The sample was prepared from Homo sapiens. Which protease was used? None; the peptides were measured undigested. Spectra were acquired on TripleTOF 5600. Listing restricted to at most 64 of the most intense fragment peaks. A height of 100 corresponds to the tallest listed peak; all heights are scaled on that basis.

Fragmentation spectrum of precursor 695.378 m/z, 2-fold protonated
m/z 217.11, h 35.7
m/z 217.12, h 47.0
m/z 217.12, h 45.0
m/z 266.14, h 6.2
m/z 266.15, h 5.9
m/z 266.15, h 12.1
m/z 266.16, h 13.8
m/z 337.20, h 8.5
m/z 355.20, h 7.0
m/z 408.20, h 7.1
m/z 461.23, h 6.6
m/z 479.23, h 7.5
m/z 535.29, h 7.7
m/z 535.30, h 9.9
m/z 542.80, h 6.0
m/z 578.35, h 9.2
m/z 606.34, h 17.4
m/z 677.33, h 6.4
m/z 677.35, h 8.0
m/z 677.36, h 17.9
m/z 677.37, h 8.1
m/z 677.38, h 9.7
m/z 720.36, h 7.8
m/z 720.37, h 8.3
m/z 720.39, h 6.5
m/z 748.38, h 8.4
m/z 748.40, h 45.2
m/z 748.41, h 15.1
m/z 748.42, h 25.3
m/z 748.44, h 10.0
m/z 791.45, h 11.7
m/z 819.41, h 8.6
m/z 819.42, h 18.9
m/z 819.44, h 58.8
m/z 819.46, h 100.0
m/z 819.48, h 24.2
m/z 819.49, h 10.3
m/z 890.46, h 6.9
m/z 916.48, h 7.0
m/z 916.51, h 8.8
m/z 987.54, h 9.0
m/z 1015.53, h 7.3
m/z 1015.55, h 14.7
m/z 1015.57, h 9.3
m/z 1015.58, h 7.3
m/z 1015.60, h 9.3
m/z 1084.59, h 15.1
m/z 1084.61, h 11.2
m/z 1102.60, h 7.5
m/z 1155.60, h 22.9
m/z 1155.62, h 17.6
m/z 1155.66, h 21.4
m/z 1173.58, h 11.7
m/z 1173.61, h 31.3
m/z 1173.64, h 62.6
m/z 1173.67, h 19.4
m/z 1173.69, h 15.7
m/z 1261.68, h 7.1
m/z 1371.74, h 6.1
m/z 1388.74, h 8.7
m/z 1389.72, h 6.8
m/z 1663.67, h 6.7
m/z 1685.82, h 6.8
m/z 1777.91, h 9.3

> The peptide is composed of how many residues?
The peptide is 15 residues long.

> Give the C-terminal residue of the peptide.
Threonine, symbol T.

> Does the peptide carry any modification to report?
None to report.

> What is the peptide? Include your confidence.
VLQHGAAAAPVSAPT 0.99

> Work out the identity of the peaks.
217.12,y2
355.20,int(APVS)
535.30,b5
542.80,b12-H2O(2+)
578.35,a6
606.34,b6
677.37,b7
748.41,b8
791.45,a9
819.44,b9
916.51,b10
1015.57,b11
1084.59,b12-H2O
1102.60,b12
1155.62,b13-H2O
1173.64,b13

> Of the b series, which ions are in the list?
b5, b6, b7, b8, b9, b10, b11, b12 and b13.

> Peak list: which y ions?
y2.